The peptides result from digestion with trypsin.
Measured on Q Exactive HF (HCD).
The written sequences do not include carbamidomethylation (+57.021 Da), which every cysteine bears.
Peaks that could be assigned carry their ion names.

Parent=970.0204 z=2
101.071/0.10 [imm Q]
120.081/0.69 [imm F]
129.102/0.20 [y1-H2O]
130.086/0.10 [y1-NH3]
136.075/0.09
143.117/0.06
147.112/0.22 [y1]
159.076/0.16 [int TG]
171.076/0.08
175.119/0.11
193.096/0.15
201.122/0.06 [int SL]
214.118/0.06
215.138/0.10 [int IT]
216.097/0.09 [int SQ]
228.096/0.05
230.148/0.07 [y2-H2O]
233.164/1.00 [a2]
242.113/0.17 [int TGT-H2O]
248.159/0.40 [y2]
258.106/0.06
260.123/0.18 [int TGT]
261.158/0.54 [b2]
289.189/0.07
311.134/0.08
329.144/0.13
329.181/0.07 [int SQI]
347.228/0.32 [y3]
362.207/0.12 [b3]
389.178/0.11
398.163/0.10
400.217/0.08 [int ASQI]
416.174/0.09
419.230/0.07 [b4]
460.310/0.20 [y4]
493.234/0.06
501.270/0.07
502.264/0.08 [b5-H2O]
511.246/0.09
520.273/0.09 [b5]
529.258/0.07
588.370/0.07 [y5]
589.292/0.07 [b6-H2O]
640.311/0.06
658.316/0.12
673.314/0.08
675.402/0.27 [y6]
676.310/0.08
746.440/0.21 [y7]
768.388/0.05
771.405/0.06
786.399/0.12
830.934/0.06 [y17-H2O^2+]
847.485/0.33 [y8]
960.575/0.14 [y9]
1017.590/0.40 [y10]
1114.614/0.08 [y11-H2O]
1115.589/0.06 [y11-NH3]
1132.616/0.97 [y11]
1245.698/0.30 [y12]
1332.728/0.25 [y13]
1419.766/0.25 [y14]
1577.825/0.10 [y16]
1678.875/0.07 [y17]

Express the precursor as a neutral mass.
1938.026 Da, from (m/z − 1.00728) × 2.

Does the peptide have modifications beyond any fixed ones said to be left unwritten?
Yes. On the peptide: deamidation on N9.

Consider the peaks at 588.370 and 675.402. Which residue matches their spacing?
A difference of 87.032 is observed; it matches serine (S), residue mass 87.032.

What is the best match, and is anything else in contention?
FITGTSSLN(+0.98)GLTASQIVTK
Confidence in the match: 99%
Close rivals: -

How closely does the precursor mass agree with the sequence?
The m/z should be 970.0228 in theory, so the error is -2.4 ppm.

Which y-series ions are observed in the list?
y1, y2, y3, y4, y5, y6, y7, y8, y9, y10, y11, y12, y13, y14, y16 and y17.

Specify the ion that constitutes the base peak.
It is a2 at m/z 233.164: the first 2 residues (FI), charge 1+, minus CO.

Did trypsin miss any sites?
Count: 0.